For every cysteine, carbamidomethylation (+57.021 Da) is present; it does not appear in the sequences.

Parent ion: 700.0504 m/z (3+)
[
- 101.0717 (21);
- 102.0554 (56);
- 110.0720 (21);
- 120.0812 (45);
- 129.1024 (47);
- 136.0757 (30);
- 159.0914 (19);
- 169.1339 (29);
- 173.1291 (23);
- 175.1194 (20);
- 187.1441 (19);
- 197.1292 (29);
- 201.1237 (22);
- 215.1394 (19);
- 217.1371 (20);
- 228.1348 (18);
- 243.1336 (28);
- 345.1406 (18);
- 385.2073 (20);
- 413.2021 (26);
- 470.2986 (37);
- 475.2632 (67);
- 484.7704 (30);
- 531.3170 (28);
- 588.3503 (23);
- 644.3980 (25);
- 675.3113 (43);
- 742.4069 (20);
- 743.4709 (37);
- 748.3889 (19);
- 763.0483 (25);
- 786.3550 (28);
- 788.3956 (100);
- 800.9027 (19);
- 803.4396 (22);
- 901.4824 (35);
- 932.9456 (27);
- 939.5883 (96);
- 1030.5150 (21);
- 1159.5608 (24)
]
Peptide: HPDEPVLLEEPVVLALAEK
Certainty: 0.90
Molecular formula: C96H156N22O30 | Precursor mass error: -3.0 ppm | From protein: Aldo-keto reductase family 1 member A1 (Akr1a1, Q9JII6) | Neutral mass: 2097.129 Da
Peak identities: 102.0554 imm. E; 110.0720 imm. H; 129.1024 y1-H2O; 385.2073 internal ALAE; 470.2986 y9(2+); 531.3170 y5; 644.3980 y6; 675.3113 b6; 743.4709 y7; 788.3956 b7; 901.4824 b8; 939.5883 y9; 1030.5150 b9; 1159.5608 b10

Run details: The sample derives from Mus musculus. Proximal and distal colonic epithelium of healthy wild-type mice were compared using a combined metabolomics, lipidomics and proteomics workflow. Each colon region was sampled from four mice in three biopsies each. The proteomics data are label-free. Recorded for this sample: genotype: wild type; health: healthy. The digest was prepared with trypsin. Setup: Q Exactive HF-X, HCD.